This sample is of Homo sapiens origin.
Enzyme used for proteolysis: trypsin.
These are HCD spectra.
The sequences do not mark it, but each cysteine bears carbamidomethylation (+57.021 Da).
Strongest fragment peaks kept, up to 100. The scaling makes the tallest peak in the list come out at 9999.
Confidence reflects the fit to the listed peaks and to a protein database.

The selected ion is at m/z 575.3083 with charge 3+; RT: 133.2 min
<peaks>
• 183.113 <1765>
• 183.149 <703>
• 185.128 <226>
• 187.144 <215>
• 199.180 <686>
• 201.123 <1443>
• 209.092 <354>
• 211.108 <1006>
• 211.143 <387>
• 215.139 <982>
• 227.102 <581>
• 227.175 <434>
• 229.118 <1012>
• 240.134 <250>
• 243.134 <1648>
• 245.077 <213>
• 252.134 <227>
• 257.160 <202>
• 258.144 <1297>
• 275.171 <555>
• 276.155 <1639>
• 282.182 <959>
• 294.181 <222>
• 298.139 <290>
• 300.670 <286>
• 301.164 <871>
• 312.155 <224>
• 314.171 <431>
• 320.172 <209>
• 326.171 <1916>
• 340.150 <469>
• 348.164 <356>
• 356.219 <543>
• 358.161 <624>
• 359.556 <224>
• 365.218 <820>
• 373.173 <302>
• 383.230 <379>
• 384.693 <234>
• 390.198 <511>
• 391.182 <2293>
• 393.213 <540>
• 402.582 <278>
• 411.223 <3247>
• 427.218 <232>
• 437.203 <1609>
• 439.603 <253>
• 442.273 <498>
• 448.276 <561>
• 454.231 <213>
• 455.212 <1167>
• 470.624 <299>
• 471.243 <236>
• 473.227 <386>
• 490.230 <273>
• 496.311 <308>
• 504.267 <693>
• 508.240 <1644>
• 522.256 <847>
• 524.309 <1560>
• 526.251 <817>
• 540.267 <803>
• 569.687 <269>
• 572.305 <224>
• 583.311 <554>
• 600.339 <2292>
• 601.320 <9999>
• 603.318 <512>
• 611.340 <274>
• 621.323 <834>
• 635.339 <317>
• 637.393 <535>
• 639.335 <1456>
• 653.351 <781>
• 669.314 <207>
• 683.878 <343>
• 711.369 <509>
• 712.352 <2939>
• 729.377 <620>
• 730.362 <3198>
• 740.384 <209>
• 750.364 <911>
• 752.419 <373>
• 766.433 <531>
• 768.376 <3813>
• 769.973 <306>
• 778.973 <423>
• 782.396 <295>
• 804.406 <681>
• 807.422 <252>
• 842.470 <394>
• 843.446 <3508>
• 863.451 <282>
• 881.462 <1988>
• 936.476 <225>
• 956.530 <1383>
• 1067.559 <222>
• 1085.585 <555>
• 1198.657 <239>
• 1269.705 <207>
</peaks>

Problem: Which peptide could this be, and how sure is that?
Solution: {"EVEPALELLEPIDQ[Deamidated]K": "firm, 99%"}

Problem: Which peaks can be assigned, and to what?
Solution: 276.155 y2 +Q[Deamidated]K, 391.182 y3 +D, 504.267 y4 +I, 601.320 y5 +P, 301.164 y5²⁺, 730.362 y6 +E, 843.446 y7 +L, 956.530 y8 +L, 1198.657 y10 +LE, 1269.705 y11 +A, 683.878 y12²⁺ +P, 229.118 b2 +EV, 358.161 b3 +E, 455.212 b4 +P, 526.251 b5 +A, 639.335 b6 +L, 768.376 b7 +E, 881.462 b8 +L, 258.144 y2-H2O, 373.173 y3-H2O, 583.311 y5-H2O, 712.352 y6-H2O, 1067.559 y9-H2O, 211.108 b2-H2O, 340.150 b3-H2O, 437.203 b4-H2O, 508.240 b5-H2O, 621.323 b6-H2O, 750.364 b7-H2O, 863.451 b8-H2O, 201.123 a2, 427.218 a4, 611.340 a6, 740.384 a7, 183.149 int(PI-CO), 185.128 int(AL), 199.180 int(LL-CO), 209.092 int(EP-H2O), 211.143 int(PI), 215.139 int(LE-CO), 227.102 int(EP), 227.175 int(LL), 243.134 int(LE), 245.077 int(DQ[Deamidated]), 282.182 int(PAL), 298.139 int(EPA), 314.171 int(ALE), 326.171 int(VEP), 356.219 int(LEL), 411.223 int(EPAL), 524.309 int(PALEL), 637.393 int(PALELL)

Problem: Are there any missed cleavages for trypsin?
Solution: No missed sites.

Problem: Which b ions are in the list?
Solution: b2, b3, b4, b5, b6, b7 and b8.

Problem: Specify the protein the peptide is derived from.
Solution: Rab GDP dissociation inhibitor alpha (GDI1, P31150), residues 365 to 379.